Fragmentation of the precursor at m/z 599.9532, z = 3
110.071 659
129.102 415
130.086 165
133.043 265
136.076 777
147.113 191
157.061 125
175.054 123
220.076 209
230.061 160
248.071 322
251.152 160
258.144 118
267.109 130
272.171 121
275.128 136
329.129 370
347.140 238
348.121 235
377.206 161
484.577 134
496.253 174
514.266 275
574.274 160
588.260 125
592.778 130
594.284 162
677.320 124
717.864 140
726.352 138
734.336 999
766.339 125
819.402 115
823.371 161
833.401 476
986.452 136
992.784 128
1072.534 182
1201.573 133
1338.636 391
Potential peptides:
#1 C[Carbamidomethyl]SVLHEGLHNHHTEK: firm, 99%
Modifications: carbamidomethylation on C1; Elemental formula: C75H116N26O24S; Precursor mass error: +0.1 ppm; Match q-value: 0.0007
Peak identities: [(110.071, "Imm-H"), (129.102, "y1-H2O"), (130.086, "y1-NH3"), (133.043, "a1"), (147.113, "y1"), (220.076, "a2"), (230.061, "b2-H2O"), (248.071, "b2"), (251.152, "internal LH"), (258.144, "y2-H2O"), (267.109, "internal HE"), (275.128, "internal HH"), (329.129, "b3-H2O"), (347.140, "b3"), (377.206, "y3"), (484.577, "y12+++"), (496.253, "y4-H2O"), (514.266, "y4"), (574.274, "b10++"), (592.778, "y10-NH3++"), (594.284, "parent-NH3+++"), (726.352, "y12++"), (819.402, "y14++"), (1072.534, "y9"), (1201.573, "y10"), (1338.636, "y11")]

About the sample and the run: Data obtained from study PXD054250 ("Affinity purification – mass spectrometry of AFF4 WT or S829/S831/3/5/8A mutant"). Material from Homo sapiens was analysed. The sample: strain: HEK293T; material: cells; treatment: insulin; dose: 100 nM; time: 30 min; extract: anti-FLAG immunoprecipitation. Proteins were proteolysed with trypsin. MS instrument: Orbitrap Fusion Lumos. Fragment peaks have been charge-reduced to 1+ wherever their charge could be determined.